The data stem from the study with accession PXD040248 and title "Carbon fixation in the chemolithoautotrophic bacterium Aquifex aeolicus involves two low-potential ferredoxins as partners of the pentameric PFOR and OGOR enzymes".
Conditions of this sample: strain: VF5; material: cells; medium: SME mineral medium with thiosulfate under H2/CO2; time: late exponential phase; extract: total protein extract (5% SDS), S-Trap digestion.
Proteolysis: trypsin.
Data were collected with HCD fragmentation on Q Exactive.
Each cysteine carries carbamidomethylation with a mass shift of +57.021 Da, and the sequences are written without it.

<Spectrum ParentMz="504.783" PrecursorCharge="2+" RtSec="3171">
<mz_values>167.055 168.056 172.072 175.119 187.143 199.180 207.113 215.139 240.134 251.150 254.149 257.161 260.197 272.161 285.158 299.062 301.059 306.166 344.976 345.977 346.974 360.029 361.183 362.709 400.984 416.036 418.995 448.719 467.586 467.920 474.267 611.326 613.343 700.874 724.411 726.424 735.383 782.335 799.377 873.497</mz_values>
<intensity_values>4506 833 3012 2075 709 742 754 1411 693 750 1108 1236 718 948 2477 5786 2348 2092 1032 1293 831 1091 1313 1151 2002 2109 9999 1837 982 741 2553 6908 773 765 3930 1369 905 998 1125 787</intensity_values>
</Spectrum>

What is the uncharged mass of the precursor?
1007.551 Da, found by subtracting 1.00728 from the m/z and multiplying the difference by 2.

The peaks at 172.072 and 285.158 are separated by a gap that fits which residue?
For a gap of 113.086, the match is leucine or isoleucine (L/I), with residue mass 113.084.

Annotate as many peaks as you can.
175.119 [y1 +R]; 361.183 [y3 +GE]; 474.267 [y4 +L]; 611.326 [y5 +H]; 306.166 [y5^2]; 724.411 [y6 +I]; 362.709 [y6^2]; 172.072 [b2 +GN]; 285.158 [b3 +I]; 257.161 [a3]

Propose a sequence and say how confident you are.
GNIIHLGER
Probability: 99%

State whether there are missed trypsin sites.
There are none.

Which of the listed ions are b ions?
b2 and b3.

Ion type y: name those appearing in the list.
y1, y3, y4, y5 and y6.

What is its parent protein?
Biotin carboxylase (accC2, O67449), residues 218 to 226.